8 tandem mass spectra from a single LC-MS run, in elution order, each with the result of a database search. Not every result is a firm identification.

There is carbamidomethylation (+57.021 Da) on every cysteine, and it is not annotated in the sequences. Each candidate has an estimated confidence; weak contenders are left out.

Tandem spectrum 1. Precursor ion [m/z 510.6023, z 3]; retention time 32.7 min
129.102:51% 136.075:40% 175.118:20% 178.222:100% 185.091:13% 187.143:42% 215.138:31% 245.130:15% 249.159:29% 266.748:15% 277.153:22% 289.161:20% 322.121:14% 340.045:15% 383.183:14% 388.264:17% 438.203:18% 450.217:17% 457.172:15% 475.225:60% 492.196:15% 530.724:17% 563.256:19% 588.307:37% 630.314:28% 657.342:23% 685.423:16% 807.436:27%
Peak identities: 175.118 -> y1 | 289.161 -> y3 | 475.225 -> y5 | 588.307 -> y6 | 215.138 -> b2 | 450.217 -> y10-H2O++ | 187.143 -> a2
Leading candidate: LTEGLVGNGTIGEGGR
Assignment confidence: 0.90

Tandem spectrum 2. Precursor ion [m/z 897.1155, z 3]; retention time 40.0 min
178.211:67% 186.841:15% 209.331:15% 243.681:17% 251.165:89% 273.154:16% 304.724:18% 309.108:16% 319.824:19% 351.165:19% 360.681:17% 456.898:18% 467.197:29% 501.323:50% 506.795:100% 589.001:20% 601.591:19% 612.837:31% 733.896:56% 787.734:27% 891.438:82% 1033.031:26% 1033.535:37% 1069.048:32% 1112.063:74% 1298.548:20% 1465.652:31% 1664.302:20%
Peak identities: 501.323 -> y4 | 251.165 -> y4++ | 506.795 -> y9++ | 612.837 -> y11++ | 733.896 -> y13++ | 1033.031 -> y19++ | 1112.063 -> y21++ | 467.197 -> b5 | 1465.652 -> b15 | 891.438 -> precursor-NH3+++ | 1033.535 -> y19++ isotope
Leading candidate: ASNGHSAGQNAIDELPDISPVDGIRR
Assignment confidence: 0.60

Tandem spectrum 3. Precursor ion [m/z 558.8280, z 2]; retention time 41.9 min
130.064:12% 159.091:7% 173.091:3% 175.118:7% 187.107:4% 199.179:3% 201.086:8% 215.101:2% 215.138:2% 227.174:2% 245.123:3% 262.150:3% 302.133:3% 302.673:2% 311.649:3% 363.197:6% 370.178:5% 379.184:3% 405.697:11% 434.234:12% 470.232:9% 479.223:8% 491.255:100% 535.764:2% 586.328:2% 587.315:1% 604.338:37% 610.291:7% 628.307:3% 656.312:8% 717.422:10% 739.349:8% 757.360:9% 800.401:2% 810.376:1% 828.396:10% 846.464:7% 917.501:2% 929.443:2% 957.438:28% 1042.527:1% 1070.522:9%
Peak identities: 175.118 -> y1 | 262.150 -> y2 | 363.197 -> y3 | 434.234 -> y4 | 215.138 -> b2 | 245.123 -> y2-NH3
Leading candidate: TIGALRAATSR
Assignment confidence: 0.90

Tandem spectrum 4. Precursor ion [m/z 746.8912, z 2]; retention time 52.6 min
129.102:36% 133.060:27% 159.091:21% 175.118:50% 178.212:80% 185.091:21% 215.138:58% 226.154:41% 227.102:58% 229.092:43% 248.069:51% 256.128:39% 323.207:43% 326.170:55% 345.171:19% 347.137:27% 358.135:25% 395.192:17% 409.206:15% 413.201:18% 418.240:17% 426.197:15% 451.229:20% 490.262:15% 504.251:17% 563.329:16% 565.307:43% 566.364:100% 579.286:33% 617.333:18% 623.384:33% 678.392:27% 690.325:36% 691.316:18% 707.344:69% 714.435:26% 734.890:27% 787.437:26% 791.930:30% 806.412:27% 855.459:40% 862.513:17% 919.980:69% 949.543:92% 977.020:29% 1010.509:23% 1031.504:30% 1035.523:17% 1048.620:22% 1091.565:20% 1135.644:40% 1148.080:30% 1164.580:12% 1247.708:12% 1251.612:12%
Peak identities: 175.118 -> y1 | 418.240 -> y4 | 565.307 -> y5 | 678.392 -> y6 | 862.513 -> y8 | 949.543 -> y9 | 1048.620 -> y10 | 1135.644 -> y11 | 229.092 -> b2 | 358.135 -> b3
Leading candidate: NNESVSALLFATAR
Assignment confidence: 0.99
Probable co-eluting peptide: SCVVINHVTPGKPNVDVEDLVQQFER, charge 4, m/z 745.63; its peaks: 248.069 -> b2 | 347.137 -> b3 | 451.229 -> y3 | 579.286 -> y4 | 707.344 -> y5 | 806.412 -> y6 | 1010.509 -> b9 | 1164.580 -> b11

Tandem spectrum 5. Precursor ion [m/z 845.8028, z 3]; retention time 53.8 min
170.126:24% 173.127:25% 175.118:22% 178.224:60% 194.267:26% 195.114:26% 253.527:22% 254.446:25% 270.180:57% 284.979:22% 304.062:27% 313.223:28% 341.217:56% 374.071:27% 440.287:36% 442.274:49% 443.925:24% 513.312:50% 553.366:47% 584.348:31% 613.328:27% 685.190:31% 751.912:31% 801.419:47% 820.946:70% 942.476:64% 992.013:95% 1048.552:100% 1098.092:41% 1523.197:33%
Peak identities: 175.118 -> y1 | 442.274 -> y4 | 513.312 -> y5 | 584.348 -> y6 | 942.476 -> y20++ | 992.013 -> y21++ | 1048.552 -> y22++ | 1098.092 -> y23++ | 270.180 -> b3 | 341.217 -> b4 | 440.287 -> b5 | 553.366 -> b6 | 313.223 -> a4
Leading candidate: VAVAVLVEDGGDRLSATGGALAAPIGR
Assignment confidence: 0.90

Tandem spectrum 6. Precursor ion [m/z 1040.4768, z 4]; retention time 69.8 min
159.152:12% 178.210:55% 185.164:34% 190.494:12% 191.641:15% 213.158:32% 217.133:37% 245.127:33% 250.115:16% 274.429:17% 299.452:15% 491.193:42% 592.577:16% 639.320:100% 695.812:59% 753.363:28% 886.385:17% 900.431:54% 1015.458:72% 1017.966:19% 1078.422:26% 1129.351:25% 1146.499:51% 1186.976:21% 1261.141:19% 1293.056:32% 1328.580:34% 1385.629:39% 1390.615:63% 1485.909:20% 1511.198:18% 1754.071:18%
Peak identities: 639.320 -> y5 | 753.363 -> y6 | 900.431 -> y7 | 1015.458 -> y8 | 1146.499 -> y9 | 1390.615 -> y11 | 695.812 -> y11++ | 213.158 -> b2 | 1293.056 -> b23++ | 1328.580 -> b24++ | 185.164 -> a2 | 217.133 -> int. PF-CO | 245.127 -> int. PF | 491.193 -> int. PFMD
Leading candidate: VLNYMDDNGFDRVEPQHPGDAVDALPFMDFNPGYFR
Assignment confidence: 0.90

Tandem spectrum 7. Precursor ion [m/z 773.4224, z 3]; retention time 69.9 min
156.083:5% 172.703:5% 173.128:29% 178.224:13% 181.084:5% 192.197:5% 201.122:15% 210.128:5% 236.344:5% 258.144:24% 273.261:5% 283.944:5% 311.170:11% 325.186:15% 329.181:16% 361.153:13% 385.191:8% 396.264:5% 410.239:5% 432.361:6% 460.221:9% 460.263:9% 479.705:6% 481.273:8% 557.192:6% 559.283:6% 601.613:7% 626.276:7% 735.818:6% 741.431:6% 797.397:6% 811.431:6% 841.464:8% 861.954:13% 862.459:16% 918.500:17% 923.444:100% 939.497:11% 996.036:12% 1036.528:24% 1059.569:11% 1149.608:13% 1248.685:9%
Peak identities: 460.263 -> y3 | 385.191 -> y6++ | 923.444 -> y8 | 1036.528 -> y9 | 1149.608 -> y10 | 1248.685 -> y11 | 797.397 -> y14++ | 1059.569 -> y20++ | 201.122 -> b2 | 258.144 -> b3 | 329.181 -> b4 | 311.170 -> b4-H2O | 481.273 -> b6-H2O | 173.128 -> a2
Leading candidate: SLGALGLLDTEVLLPGHGDVWR
Assignment confidence: 0.90

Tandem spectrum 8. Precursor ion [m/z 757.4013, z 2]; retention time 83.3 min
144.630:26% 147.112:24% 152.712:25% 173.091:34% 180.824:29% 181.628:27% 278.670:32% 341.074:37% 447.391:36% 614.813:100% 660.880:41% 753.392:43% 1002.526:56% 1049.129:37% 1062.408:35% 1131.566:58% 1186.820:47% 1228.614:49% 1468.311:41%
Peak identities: 147.112 -> y1 | 1131.566 -> y9 | 1228.614 -> y10 | 614.813 -> y10++ | 173.091 -> b2
Leading candidate: ATLPETFLEAFFK
Assignment confidence: 0.90

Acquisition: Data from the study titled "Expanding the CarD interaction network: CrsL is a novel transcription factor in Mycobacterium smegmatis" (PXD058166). Material from Mycolicibacterium smegmatis was analysed. The sample: material: cells; genotype: ApeB-FLAG; treatment: anhydrotetracycline induction; dose: 10 ng/mL anhydrotetracycline; time: stationary phase (24 h); medium: Middlebrook 7H9 with 0.2% glycerol and 0.05% Tween 80; extract: anti-FLAG immunoprecipitation eluate. Proteolysis was carried out with trypsin. The mass spectrometer used was Orbitrap Fusion Lumos, with HCD as the fragmentation method.